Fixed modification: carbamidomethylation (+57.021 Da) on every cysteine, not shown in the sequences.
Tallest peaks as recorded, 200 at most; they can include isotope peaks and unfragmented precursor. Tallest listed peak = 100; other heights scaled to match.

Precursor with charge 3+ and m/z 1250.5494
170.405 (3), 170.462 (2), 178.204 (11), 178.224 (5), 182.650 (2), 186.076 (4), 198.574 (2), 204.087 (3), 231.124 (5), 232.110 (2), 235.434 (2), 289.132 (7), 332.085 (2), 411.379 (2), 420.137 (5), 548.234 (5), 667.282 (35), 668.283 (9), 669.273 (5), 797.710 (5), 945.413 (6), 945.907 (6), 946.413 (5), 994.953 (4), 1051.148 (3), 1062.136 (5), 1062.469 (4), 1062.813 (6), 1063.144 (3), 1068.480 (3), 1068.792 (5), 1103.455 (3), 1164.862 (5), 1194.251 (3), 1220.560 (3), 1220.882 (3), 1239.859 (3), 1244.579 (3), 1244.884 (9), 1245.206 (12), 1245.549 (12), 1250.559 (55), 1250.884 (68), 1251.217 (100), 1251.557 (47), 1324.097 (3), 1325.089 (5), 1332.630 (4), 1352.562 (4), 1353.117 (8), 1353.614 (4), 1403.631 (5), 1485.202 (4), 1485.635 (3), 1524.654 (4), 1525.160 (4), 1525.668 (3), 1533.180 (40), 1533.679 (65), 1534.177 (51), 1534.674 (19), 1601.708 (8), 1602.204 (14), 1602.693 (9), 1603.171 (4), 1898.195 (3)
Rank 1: CVCKHPYTGPSCSQVVPVCRPNPCQNSGTCSR
Probability: 60%
Other possibilities: nothing close
Precursor neutral mass: 3748.626 Da
Matched peaks: 1533.679 -> y(27)++ iso1, 1534.177 -> y(27)++ iso2, 1533.180 -> y(27)++, 667.282 -> y(6), 1534.674 -> y(27)++ iso3, 1602.204 -> y(28)++ iso1, 668.283 -> y(6) iso1, 1244.884 -> precursor-NH3+++, 1602.693 -> y(28)++ iso2, 1601.708 -> y(28)++, 289.132 -> int. CK, 945.413 -> b(7), 420.137 -> b(3), 946.413 -> b(7) iso1, 548.234 -> b(4), 1524.654 -> y(27)-NH3++, 1525.160 -> y(27)-NH3++ iso1, 994.953 -> y(17)++, 1324.097 -> y(23)++, 1525.668 -> y(27)-NH3++ iso2, 232.110 -> a(2)

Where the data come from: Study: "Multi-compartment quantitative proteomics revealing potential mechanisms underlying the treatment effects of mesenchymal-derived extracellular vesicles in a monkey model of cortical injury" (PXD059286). Organism of origin: Macaca mulatta. Conditions of this sample: material: depleted plasma; health: cortical injury of primary motor cortex; time: 14 days after injury (before second infusion). The peptides come from proteins digested with trypsin. Instrument = Orbitrap Fusion Lumos; fragmentation = HCD.